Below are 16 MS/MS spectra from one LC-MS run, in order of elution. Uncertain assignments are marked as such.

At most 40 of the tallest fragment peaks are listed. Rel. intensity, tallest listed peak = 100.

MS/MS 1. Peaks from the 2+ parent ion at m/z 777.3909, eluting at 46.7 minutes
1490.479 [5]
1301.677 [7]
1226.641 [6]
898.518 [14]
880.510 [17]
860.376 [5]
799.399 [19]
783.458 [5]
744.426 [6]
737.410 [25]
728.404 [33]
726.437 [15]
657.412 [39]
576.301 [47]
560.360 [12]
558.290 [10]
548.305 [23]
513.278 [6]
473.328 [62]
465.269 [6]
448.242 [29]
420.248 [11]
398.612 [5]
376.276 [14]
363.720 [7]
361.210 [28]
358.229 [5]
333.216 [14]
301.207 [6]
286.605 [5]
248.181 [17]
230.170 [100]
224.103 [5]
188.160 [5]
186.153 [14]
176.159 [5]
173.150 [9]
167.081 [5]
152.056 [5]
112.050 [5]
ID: [+229.1629]-MSQPGS[+79.9663]PSPK[+229.1629] - 99%
Calculated mass: 1552.7726 Da
Explained intensity: 74%
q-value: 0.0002
Order not shown by the fragments: P4-S6
Assignments: 230.170 [tag ion], 473.328 [y2], 576.301 [b3], 657.412 [y4], 728.404 [precursor-H3PO4 2+], 448.242 [b2], 361.210 [b1], 548.305 [a3], 799.399 [b6-H3PO4], 880.510 [y7-H3PO4], 726.437 [y5-H3PO4], 333.216 [a1], 376.276 [y1], 560.360 [y3], 420.248 [a2], 558.290 [b3-H2O], 363.720 [y5-H3PO4 2+], 783.458 [y6-H3PO4]

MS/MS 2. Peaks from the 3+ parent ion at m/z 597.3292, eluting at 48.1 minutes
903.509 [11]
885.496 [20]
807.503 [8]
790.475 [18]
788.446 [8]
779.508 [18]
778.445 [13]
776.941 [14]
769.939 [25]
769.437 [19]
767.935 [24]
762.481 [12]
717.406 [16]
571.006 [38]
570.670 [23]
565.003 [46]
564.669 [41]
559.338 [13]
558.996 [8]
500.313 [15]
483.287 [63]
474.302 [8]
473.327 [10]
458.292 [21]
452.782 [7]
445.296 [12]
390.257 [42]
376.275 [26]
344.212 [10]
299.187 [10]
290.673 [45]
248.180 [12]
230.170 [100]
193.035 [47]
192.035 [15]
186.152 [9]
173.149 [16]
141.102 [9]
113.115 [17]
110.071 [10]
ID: [+229.1629]-NRPPLPAGTNS[+79.9663]K[+229.1629] - 95%
Calculated mass: 1788.9653 Da
Explained intensity: 54%
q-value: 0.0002
Order not shown by the fragments: P4-L5, A7-S11
Assignments: 230.170 [tag ion], 483.287 [b2-NH3], 565.003 [precursor-H3PO4 3+ isotope], 290.673 [b3-NH3 2+], 564.669 [precursor-H3PO4 3+], 376.275 [y1], 885.496 [y7-H3PO4], 779.508 [a5], 790.475 [b5-NH3], 717.406 [y5-H3PO4], 500.313 [b2], 559.338 [y3-H3PO4], 445.296 [y2-H3PO4], 344.212 [b1], 299.187 [b3 2+], 788.446 [y6-H3PO4], 807.503 [b5], 452.782 [b6 2+]

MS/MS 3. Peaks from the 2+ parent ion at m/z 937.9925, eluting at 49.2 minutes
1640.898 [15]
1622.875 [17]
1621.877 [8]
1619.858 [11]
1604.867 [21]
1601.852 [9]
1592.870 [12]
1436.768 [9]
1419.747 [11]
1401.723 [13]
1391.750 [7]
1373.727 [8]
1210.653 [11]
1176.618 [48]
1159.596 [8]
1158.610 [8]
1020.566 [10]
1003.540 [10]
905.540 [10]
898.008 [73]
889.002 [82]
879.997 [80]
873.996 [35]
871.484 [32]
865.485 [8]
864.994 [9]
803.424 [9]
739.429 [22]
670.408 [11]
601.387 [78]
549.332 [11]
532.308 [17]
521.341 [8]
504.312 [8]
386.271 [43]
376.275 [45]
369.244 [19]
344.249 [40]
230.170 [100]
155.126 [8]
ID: [+229.1629]-RYPSSISSS[+79.9663]PQK[+229.1629] - 95% or [+229.1629]-RYPSSISS[+79.9663]SPQK[+229.1629] - 5%
Too few site-determining ions to place the modification firmly.
Calculated mass: 1873.9705 Da
Explained intensity: 49%
Order not shown by the fragments: P3-S7, S8-S9, P10-Q11
Assignments for the first candidate: 230.170 [tag ion], 889.002 [precursor-H3PO4 2+], 601.387 [y3], 1176.618 [b9-H3PO4], 376.275 [y1], 386.271 [b1], 532.308 [b2-NH3], 1401.723 [b11-H3PO4], 549.332 [b2], 670.408 [y4-H3PO4], 1020.566 [b7], 1003.540 [b7-NH3], 803.424 [b5-NH3], 521.341 [a2]

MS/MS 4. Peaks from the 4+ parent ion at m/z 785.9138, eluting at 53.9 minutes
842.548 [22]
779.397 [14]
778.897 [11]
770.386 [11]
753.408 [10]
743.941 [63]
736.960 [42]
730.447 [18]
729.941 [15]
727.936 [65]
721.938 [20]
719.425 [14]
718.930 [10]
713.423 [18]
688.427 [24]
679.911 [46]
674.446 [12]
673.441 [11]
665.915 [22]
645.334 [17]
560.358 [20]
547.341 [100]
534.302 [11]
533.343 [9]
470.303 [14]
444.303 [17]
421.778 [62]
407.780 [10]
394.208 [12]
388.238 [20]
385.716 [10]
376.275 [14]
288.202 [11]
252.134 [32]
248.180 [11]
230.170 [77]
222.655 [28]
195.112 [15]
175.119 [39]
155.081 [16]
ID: [+229.1629]-GTPK[+229.1629]PPGPPAQPPGPPNASS[+79.9663]NPDLRR - 50% or [+229.1629]-GTPK[+229.1629]PPGPPAQPPGPPNAS[+79.9663]SNPDLRR - 40%
Too few site-determining ions to place the modification firmly.
Assignments for the first candidate: 547.341 [b7 2+], 230.170 [tag ion], 743.941 [b11 2+], 421.778 [b4 2+], 679.911 [b10 2+], 175.119 [y1], 252.134 [internal PPG], 222.655 [y3 2+], 842.548 [b4], 388.238 [b2], 444.303 [y3], 155.081 [internal PG], 195.112 [internal PP], 779.397 [y15-H3PO4 2+ isotope], 470.303 [b5 2+], 394.208 [internal PPAQ], 778.897 [y15-H3PO4 2+], 385.716 [y6 2+]

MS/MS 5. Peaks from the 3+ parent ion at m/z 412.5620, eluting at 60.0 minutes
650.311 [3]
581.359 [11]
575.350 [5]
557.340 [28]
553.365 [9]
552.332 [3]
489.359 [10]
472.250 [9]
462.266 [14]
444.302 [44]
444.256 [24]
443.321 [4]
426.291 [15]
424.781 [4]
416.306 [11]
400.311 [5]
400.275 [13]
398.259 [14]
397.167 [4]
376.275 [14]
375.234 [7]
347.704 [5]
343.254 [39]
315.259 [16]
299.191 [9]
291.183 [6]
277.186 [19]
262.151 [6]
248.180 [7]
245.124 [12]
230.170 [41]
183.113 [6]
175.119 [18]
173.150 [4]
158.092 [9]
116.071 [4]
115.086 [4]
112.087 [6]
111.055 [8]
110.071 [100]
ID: [+229.1629]-LTHLS[+79.9663]LSR - 99%
Calculated mass: 1234.6638 Da
Explained intensity: 71%
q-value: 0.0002
Order not shown by the fragments: L4-S5
Assignments: 110.071 [H immonium], 444.302 [b2], 230.170 [tag ion], 343.254 [b1], 557.340 [y5-H3PO4], 444.256 [y4-H3PO4], 175.119 [y1], 315.259 [a1], 426.291 [b2-H2O], 245.124 [y2-NH3], 416.306 [a2], 581.359 [b3], 158.092 [y1-NH3], 553.365 [a3], 375.234 [y3], 291.183 [b3 2+], 262.151 [y2], 112.087 [R-NH3 immonium], 347.704 [y6-H3PO4 2+]

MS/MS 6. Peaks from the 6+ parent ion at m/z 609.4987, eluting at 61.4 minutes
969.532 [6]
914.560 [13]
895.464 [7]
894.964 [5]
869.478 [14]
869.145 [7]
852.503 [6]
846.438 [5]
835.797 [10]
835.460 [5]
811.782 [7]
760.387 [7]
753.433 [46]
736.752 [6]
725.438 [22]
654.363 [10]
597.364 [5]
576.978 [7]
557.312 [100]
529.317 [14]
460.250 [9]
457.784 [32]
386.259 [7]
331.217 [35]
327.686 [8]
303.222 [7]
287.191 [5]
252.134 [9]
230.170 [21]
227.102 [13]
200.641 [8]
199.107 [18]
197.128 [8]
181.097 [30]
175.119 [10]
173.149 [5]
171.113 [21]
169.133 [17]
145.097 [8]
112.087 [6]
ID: [+229.1629]-TPEPVVPTAPELRPSTSTDRPVT[+79.9663]PK[+229.1629]PTSR - 70% or [+229.1629]-TPEPVVPTAPELRPS[+79.9663]TSTDRPVTPK[+229.1629]PTSR - 5% or [+229.1629]-TPEPVVPTAPELRPSTS[+79.9663]TDRPVTPK[+229.1629]PTSR - 5% or another sequence or form - 20%
Too few site-determining ions to place the modification firmly.
Assignments for the first candidate: 557.312 [b3], 753.433 [b5], 331.217 [b1], 457.784 [y6 2+], 181.097 [internal PT-H2O], 725.438 [a5], 171.113 [internal PT-CO], 230.170 [tag ion], 199.107 [internal PT], 169.133 [internal PV-CO], 529.317 [a3], 227.102 [internal PE], 914.560 [y6], 654.363 [b4], 175.119 [y1], 460.250 [y4], 197.128 [internal PV], 303.222 [a1], 852.503 [b6], 969.532 [y16-H3PO4 2+], 112.087 [R-NH3 immonium], 597.364 [y9-H3PO4 2+]

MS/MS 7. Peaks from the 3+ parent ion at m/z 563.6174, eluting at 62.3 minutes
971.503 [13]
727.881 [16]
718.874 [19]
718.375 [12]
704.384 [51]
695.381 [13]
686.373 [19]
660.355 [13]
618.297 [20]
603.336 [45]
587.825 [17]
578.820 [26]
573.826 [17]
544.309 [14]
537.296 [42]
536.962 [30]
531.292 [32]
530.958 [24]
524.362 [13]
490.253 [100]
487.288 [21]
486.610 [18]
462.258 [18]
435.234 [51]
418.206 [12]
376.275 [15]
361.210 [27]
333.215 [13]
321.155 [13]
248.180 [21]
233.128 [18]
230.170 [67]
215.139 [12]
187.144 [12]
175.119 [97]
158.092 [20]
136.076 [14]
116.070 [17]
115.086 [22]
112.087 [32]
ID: [+229.1629]-MEITIRNS[+79.9663]PYR - 99%
Calculated mass: 1687.8320 Da
Explained intensity: 70%
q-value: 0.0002
Order not shown by the fragments: I5-R6, P9-Y10
Assignments: 490.253 [b2], 175.119 [y1], 230.170 [tag ion], 435.234 [y3], 704.384 [b4], 603.336 [b3], 531.292 [precursor-H3PO4 3+ isotope], 112.087 [R-NH3 immonium], 361.210 [b1], 578.820 [b8-H3PO4 2+], 530.958 [precursor-H3PO4 3+], 487.288 [b6 2+], 158.092 [y1-NH3], 618.297 [y5-H3PO4], 686.373 [b4-H2O], 462.258 [a2], 544.309 [b7 2+], 136.076 [Y immonium], 321.155 [y2-NH3], 333.215 [a1], 215.139 [internal IT], 187.144 [internal IT-CO], 418.206 [y3-NH3]

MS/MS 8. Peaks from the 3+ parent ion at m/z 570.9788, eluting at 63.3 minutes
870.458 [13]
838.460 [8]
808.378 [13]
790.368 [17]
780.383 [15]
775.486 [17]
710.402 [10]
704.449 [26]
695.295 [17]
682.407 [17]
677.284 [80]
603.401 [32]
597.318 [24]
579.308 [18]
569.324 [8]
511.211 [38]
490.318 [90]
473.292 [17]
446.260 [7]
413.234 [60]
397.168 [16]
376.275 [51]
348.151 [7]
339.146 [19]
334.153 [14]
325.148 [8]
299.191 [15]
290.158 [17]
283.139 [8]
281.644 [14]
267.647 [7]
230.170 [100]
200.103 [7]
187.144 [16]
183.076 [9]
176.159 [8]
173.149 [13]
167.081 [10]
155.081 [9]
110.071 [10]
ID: [+229.1629]-S[+79.9663]NPSIQATLNK[+229.1629] - 99%
Calculated mass: 1709.9119 Da
Explained intensity: 72%
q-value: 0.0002
Order not shown by the fragments: P3-S4
Assignments: 230.170 [tag ion], 490.318 [y2], 677.284 [b4-H2O], 413.234 [b2-H3PO4], 376.275 [y1], 511.211 [b2], 603.401 [y3], 704.449 [y4], 597.318 [b4-H3PO4], 790.368 [b5-H2O], 695.295 [b4], 473.292 [y2-NH3], 775.486 [y5], 397.168 [b1], 780.383 [a5], 808.378 [b5], 710.402 [b5-H3PO4], 838.460 [b6-H3PO4], 200.103 [internal QA]

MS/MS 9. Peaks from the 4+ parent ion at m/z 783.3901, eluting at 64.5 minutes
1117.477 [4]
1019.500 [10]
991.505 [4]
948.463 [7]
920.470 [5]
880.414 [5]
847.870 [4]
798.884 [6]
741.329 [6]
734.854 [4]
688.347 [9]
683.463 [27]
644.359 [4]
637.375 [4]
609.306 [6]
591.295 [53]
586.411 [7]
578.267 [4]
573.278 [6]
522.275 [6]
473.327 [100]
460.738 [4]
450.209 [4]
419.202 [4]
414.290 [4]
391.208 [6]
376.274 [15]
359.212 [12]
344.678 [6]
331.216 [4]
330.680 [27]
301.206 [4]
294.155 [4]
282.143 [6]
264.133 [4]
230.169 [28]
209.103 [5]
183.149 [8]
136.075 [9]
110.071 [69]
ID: [+229.1629]-EYS[+79.9663]PPYAPSHQQYPPSHATPLPK[+229.1629] - 99%
Calculated mass: 3129.5367 Da
Explained intensity: 83%
Order not shown by the fragments: S3-A7, P8-Q12, P14-T19
Assignments: 473.327 [y2], 110.071 [H immonium], 591.295 [b3-H3PO4], 230.169 [tag ion], 683.463 [y4], 376.274 [y1], 359.212 [b1], 1019.500 [b7-H3PO4], 136.075 [Y immonium], 688.347 [b4-H3PO4], 948.463 [b6-H3PO4], 586.411 [y3], 522.275 [b2], 798.884 [b12-H3PO4 2+], 741.329 [internal PSHQQY], 282.143 [internal PPS], 209.103 [internal HA], 880.414 [b13-H3PO4 2+], 637.375 [y10 2+], 578.267 [internal PSHQQ], 450.209 [internal PSHQ], 264.133 [internal PPS-H2O], 847.870 [b12 2+], 331.216 [a1], 1117.477 [b7], 419.202 [internal PPSH], 734.854 [b11-H3PO4 2+]

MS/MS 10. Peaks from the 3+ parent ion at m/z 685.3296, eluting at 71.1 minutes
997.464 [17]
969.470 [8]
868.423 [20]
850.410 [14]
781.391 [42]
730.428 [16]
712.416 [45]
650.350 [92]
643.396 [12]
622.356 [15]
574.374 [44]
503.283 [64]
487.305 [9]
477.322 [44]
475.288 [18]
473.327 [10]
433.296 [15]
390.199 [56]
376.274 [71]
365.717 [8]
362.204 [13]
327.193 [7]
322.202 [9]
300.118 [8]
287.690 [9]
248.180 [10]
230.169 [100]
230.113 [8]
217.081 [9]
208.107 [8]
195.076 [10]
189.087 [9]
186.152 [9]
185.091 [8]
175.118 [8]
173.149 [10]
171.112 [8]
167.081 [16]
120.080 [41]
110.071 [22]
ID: [+229.1629]-C[+57.0215]IFMSETQSS[+79.9663]PTK[+229.1629] - 98%
Calculated mass: 2052.9667 Da
Explained intensity: 78%
Order not shown by the fragments: T7-S10
Assignments: 230.169 [tag ion], 650.350 [b3], 376.274 [y1], 503.283 [b2], 390.199 [b1], 574.374 [y3], 477.322 [y2], 781.391 [b4], 120.080 [F immonium], 868.423 [b5], 475.288 [a2], 997.464 [b6], 730.428 [y5-H3PO4], 622.356 [a3], 850.410 [b5-H2O], 362.204 [a1], 643.396 [y4-H3PO4], 217.081 [internal SE], 322.202 [y4-H3PO4 2+], 189.087 [internal SE-CO], 287.690 [y3 2+], 969.470 [a6], 230.113 [internal TQ], 365.717 [y5-H3PO4 2+]

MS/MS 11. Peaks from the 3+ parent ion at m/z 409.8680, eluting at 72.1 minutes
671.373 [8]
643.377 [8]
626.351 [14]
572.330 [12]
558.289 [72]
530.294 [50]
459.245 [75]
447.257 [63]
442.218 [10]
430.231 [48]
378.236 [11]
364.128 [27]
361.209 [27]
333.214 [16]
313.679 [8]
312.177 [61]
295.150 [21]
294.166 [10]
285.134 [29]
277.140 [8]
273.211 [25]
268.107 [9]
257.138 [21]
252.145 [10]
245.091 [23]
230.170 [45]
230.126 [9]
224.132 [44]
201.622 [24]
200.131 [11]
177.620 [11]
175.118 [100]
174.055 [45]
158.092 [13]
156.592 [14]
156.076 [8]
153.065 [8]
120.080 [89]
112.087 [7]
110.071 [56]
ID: [+229.1629]-MS[+79.9663]QLFHR - 99%
Calculated mass: 1226.5834 Da
Explained intensity: 65%
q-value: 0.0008
Order not shown by the fragments: S2-Q3
Assignments: 175.118 [y1], 120.080 [F immonium], 459.245 [y3], 558.289 [b3-H3PO4], 312.177 [y2], 110.071 [H immonium], 430.231 [b2-H3PO4], 230.170 [tag ion], 285.134 [internal FH], 361.209 [b1], 257.138 [internal FH-CO], 295.150 [y2-NH3], 333.214 [a1], 156.592 [y2 2+], 158.092 [y1-NH3], 572.330 [y4], 294.166 [y2-H2O], 442.218 [y3-NH3], 230.126 [y3 2+], 671.373 [b4-H3PO4], 112.087 [R-NH3 immonium]

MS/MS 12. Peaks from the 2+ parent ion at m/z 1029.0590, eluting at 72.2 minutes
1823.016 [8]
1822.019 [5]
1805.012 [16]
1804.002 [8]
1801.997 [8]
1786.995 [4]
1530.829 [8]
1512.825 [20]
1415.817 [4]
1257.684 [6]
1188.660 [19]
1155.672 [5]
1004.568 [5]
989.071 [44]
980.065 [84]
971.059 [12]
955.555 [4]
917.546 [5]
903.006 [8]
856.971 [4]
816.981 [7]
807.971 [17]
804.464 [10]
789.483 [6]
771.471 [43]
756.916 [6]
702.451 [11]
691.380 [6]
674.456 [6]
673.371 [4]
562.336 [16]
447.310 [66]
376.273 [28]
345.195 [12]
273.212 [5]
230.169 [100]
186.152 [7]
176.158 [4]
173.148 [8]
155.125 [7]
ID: [+229.1629]-DK[+229.1629]S[+79.9663]PSSLLEDAK[+229.1629] - 95%
Calculated mass: 2056.1062 Da
Explained intensity: 73%
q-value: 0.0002
Order not shown by the fragments: P4-S5
Assignments: 230.169 [tag ion], 980.065 [precursor-H3PO4 2+], 447.310 [y2], 771.471 [b3-H3PO4], 376.273 [y1], 1512.825 [b10-H3PO4], 1188.660 [y9], 807.971 [y11-H3PO4 2+], 562.336 [y3], 345.195 [b1], 702.451 [b2], 804.464 [y5], 674.456 [a2], 691.380 [y4], 1257.684 [y10-H3PO4], 756.916 [b10-H3PO4 2+], 917.546 [y6], 1155.672 [b7-H3PO4], 1004.568 [y7], 955.555 [b5-H3PO4], 673.371 [y4-H2O]

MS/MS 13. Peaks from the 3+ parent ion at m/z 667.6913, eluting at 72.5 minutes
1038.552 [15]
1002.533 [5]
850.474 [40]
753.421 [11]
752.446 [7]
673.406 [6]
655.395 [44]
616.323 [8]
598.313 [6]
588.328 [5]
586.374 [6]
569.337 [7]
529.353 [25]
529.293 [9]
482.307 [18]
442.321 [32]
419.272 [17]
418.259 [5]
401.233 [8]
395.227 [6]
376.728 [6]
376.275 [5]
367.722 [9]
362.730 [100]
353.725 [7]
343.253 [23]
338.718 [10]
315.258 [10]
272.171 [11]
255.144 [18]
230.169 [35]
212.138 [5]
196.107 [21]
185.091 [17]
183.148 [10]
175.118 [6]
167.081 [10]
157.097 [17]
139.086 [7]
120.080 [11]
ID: [+229.1629]-IVSGS[+79.9663]PISTPSPSPLPR - 95%
Calculated mass: 2000.0546 Da
Explained intensity: 58%
Order not shown by the fragments: S5-I7, S8-T9, S11-P12, P14-L15
Assignments: 655.395 [b5-H3PO4], 850.474 [y8], 230.169 [tag ion], 442.321 [b2], 529.353 [b3], 343.253 [b1], 255.144 [y2-NH3], 482.307 [y4], 185.091 [internal PS], 157.097 [internal PS-CO], 1038.552 [y10], 753.421 [y7], 272.171 [y2], 315.258 [a1], 167.081 [internal PS-H2O], 752.446 [b6-H3PO4], 569.337 [y5], 586.374 [b4], 395.227 [internal PSPL], 175.118 [y1]

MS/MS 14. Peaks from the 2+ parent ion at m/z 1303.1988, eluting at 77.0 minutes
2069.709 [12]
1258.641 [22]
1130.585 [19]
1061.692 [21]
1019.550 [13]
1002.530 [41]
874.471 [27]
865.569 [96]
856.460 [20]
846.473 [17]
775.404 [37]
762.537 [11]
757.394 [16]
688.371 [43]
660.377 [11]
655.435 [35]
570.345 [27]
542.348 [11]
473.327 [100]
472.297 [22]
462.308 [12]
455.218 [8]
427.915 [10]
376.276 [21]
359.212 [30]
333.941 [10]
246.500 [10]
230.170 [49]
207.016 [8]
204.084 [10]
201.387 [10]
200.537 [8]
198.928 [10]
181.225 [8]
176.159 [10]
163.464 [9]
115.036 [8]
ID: [+229.1629]-ELSESVQQQSTPVPLIS[+79.9663]PK[+229.1629] - 99%
Calculated mass: 2604.3817 Da
Explained intensity: 77%
Order not shown by the fragments: S3-E4, S10-S17
Assignments: 473.327 [y2], 865.569 [y6-H3PO4], 230.170 [tag ion], 688.371 [b4], 1002.530 [b7], 775.404 [b5], 655.435 [y4-H3PO4], 359.212 [b1], 874.471 [b6], 472.297 [b2], 1258.641 [b9], 1061.692 [y8-H3PO4], 376.276 [y1], 856.460 [b6-H2O], 1130.585 [b8], 846.473 [a6], 757.394 [b5-H2O], 660.377 [a4], 542.348 [y3-H3PO4]

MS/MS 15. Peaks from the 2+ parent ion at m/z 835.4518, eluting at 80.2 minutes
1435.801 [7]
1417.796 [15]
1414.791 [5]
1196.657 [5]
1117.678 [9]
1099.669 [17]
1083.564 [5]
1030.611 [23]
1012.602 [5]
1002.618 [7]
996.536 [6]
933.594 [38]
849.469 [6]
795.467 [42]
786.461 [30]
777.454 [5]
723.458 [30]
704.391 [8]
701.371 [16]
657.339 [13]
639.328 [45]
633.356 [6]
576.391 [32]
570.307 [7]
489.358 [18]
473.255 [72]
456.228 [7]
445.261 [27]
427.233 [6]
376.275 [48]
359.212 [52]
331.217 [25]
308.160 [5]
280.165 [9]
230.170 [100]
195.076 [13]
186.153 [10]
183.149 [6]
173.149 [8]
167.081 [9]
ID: [+229.1629]-ENPS[+79.9663]PLFSIK[+229.1629] - 99%
Calculated mass: 1668.8894 Da
Explained intensity: 72%
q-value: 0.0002
Order not shown by the fragments: P5-L6
Assignments: 230.170 [tag ion], 473.255 [b2], 359.212 [b1], 376.275 [y1], 639.328 [b4-H3PO4], 933.594 [y6], 576.391 [y3], 786.461 [precursor-H3PO4 2+], 723.458 [y4], 445.261 [a2], 331.217 [a1], 489.358 [y2], 1099.669 [y8-H3PO4], 570.307 [b3], 1002.618 [y7-H3PO4], 456.228 [b2-NH3], 849.469 [b6-H3PO4], 996.536 [b7-H3PO4], 1083.564 [b8-H3PO4], 1196.657 [b9-H3PO4]

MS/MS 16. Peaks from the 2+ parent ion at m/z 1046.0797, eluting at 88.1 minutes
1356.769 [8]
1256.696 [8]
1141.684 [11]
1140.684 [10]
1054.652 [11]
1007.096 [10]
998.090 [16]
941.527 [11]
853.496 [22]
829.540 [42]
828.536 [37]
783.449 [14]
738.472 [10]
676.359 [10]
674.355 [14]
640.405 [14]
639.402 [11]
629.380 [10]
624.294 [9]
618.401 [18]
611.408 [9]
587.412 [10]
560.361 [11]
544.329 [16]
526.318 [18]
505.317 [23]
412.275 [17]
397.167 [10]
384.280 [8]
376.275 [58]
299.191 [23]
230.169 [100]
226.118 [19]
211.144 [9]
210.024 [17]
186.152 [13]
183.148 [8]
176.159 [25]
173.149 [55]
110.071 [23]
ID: [+229.1629]-S[+79.9663]LNLVDSPQPLLEK[+229.1629] - 99%
Calculated mass: 2090.1430 Da
Explained intensity: 46%
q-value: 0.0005
Order not shown by the fragments: L2-N3, L4-D6, S7-Q9, P10-L11
Assignments: 230.169 [tag ion], 376.275 [y1], 828.536 [y5], 505.317 [y2], 853.496 [b6-H3PO4], 526.318 [b3-H3PO4], 618.401 [y3], 412.275 [b2-H3PO4], 639.402 [b4-H3PO4], 1141.684 [y8 isotope], 1140.684 [y8], 738.472 [b5-H3PO4], 397.167 [b1], 624.294 [b3]

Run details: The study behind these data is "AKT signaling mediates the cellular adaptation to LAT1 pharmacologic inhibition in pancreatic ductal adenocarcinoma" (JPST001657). Material from Homo sapiens was analysed. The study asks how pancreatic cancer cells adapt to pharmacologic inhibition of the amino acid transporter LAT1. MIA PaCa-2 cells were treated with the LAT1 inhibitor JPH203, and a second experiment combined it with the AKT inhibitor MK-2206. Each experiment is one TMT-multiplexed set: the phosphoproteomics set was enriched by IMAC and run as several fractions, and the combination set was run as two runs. enzyme=trypsin. The spectra were recorded on Q Exactive.